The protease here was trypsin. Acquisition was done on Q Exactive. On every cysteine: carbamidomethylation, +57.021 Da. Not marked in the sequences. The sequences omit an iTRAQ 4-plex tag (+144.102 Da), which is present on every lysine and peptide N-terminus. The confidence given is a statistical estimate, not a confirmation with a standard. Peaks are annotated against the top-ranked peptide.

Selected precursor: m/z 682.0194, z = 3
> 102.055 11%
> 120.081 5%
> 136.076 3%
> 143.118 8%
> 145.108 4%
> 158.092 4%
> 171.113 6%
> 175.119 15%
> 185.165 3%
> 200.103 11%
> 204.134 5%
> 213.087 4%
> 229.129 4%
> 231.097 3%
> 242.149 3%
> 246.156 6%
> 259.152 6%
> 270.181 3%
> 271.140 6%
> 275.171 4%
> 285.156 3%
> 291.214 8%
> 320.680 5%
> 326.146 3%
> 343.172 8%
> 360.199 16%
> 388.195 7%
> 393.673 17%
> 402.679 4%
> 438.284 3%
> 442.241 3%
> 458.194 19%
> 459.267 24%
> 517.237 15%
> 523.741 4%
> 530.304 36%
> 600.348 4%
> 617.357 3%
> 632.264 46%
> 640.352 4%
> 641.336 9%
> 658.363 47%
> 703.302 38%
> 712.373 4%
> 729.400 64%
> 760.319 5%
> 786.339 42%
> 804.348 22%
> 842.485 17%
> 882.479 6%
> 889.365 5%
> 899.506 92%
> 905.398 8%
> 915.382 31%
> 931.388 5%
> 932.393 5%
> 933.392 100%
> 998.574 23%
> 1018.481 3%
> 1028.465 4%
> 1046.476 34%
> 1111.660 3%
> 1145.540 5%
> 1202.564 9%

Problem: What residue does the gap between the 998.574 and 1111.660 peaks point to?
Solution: The interval measures 113.086 and matches leucine or isoleucine (L/I), residue mass 113.084.

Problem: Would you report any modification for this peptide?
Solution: No reportable modification.

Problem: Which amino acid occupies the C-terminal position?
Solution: That is arginine (R).

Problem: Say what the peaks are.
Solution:
175.119	y1 +R
246.156	y2 +A
360.199	y3 +N
459.267	y4 +V
530.304	y5 +A
658.363	y6 +Q
729.400	y7 +A
842.485	y8 +L
899.506	y9 +G
998.574	y10 +V
1111.660	y11 +L
259.152	b1 +N
388.195	b2 +E
517.237	b3 +E
632.264	b4 +D
703.302	b5 +A
804.348	b6 +T
933.392	b7 +E
1046.476	b8 +L
1145.540	b9 +V
1202.564	b10 +G
158.092	y1-NH3
229.129	y2-NH3
343.172	y3-NH3
442.241	y4-NH3
641.336	y6-NH3
712.373	y7-NH3
882.479	y9-NH3
786.339	b6-H2O
915.382	b7-H2O
1028.465	b8-H2O
905.398	a7
1018.481	a8
143.118	GL-CO internal
171.113	GL internal
200.103	AQ internal
213.087	TE-H2O internal
231.097	TE internal
242.149	GLA internal
270.181	LVG internal
271.140	AQA internal
285.156	AVN internal
102.055	E immonium
145.108	cleaved tag

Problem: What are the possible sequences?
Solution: NEEDATELVGLAQAVNAR - near certain

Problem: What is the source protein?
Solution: Ubiquitin-like modifier-activating enzyme 1 (Uba1, Q02053), residues 351 to 368.